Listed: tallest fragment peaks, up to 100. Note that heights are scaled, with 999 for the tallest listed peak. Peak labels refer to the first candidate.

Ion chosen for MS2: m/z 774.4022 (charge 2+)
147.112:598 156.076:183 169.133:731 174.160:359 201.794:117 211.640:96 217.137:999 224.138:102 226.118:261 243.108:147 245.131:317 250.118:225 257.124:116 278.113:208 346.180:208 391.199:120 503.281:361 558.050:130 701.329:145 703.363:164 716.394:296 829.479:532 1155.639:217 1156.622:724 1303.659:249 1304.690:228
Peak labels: y1 +K 147.11; y4 +NLE 503.28; y6 +NV 716.39; y7 +L 829.48; y11 1303.66; b2 +IM 245.13; b3 +T 346.18; a2 217.14; int. NQ 243.11
Match: IMTNQMLNVNLEK
Probability correct: 0.99
Precursor mass error: +3.3 ppm
Matched intensity: 47%
Cleavages seen: 6 of 12
From protein: Protein mel-28 (mel-28, Q18508)
Position in protein: 788-800
Taxon: Caenorhabditis elegans

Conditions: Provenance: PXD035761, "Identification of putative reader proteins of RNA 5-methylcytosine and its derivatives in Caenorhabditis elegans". organism=Caenorhabditis elegans. Conditions of this sample: material: whole worm lysate, RNA bait pulldown; time: gravid adult; medium: NGM plates with E. coli HB101. Proteins were proteolysed with trypsin. The experiment used Q Exactive as its mass spectrometer. The software merged each recognised isotope cluster into one peak at charge 1.